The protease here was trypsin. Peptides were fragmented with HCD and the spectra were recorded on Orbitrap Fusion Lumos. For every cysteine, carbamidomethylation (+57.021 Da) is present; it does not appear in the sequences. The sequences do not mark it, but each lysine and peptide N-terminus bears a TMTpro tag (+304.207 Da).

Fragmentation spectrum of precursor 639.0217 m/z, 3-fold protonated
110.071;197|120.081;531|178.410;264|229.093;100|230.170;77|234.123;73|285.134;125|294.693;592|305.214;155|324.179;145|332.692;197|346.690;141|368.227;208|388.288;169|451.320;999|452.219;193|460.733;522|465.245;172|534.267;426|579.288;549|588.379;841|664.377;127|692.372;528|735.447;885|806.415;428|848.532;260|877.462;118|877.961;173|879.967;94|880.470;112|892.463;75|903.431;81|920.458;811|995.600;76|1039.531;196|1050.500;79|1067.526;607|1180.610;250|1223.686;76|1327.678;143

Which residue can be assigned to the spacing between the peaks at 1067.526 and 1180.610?
The separation is 113.084, consistent with leucine or isoleucine (L/I) at residue mass 113.084.

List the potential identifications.
CNINNFIFHK, confident, 99%

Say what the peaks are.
[(110.071, "H immonium"), (120.081, "F immonium"), (229.093, "internal NN"), (285.134, "internal FH"), (294.693, "y2^2"), (305.214, "whole tag"), (368.227, "y3^2"), (451.320, "y1"), (465.245, "b1"), (579.288, "b2"), (588.379, "y2"), (664.377, "a3"), (692.372, "b3"), (735.447, "y3"), (806.415, "b4"), (848.532, "y4"), (892.463, "a5"), (903.431, "b5-NH3"), (920.458, "b5"), (995.600, "y5"), (1039.531, "a6"), (1050.500, "b6-NH3"), (1067.526, "b6"), (1180.610, "b7"), (1223.686, "y7"), (1327.678, "b8")]

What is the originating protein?
Protein kinase C delta type (PRKCD, Q05655), residues 344 to 353.

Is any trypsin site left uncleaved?
There are none.

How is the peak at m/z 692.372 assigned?
The signal at m/z 692.372 is annotated b3: the first 3 residues (CNI), charge 1+.